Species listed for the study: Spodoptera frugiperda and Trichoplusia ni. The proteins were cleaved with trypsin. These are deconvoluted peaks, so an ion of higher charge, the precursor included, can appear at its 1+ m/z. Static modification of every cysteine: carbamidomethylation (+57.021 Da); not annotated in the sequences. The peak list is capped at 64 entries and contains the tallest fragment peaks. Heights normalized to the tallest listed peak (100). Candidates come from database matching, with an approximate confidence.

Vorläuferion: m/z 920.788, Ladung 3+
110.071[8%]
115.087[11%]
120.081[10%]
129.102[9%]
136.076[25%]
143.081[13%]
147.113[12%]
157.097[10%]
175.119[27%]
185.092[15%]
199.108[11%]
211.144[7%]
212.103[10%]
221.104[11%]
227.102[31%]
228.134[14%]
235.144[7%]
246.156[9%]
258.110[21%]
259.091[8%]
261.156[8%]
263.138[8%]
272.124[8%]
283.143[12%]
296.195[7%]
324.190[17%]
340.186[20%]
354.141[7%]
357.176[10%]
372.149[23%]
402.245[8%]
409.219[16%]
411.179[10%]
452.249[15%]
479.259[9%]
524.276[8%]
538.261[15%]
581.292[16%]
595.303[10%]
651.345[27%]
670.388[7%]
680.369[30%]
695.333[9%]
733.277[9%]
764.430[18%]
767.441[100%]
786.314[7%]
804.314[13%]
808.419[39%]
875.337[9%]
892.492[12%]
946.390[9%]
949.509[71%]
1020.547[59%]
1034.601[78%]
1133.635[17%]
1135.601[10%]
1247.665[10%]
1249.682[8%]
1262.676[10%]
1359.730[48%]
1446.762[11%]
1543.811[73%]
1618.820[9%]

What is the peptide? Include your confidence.
AAEETCAAAAGTLPSPELAGQIIEYAR
Conf.: secure

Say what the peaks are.
a2 at 115.09; immonium Y at 136.08; b2 at 143.08; int(PS-CO) at 157.10; y1 at 175.12; int(PS) at 185.09; int(PE-CO) at 199.11; int(LP) at 211.14; int(PE) at 227.10; y2 at 246.16; int(EE) at 259.09; b3 at 272.12; int(PEL) at 340.19; y3 at 409.22; y4 at 538.26; y5 at 651.35; y12(2+) at 680.37; b7 at 733.28; y6 at 764.43; b8-H2O at 786.31; b8 at 804.31; y7 at 892.49; b10 at 946.39; y8 at 949.51; y9 at 1020.55; y10 at 1133.64; y11 at 1262.68; y12 at 1359.73; y13 at 1446.76; y14 at 1543.81

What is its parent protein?
26S proteasome non-ATPase regulatory subunit 8 (LOC118267800, A0A2H1WAV7, Spodoptera frugiperda), residues 236 to 262.

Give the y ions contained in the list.
y1, y2, y3, y4, y5, y6, y7, y8, y9, y10, y11, y12, y13 and y14.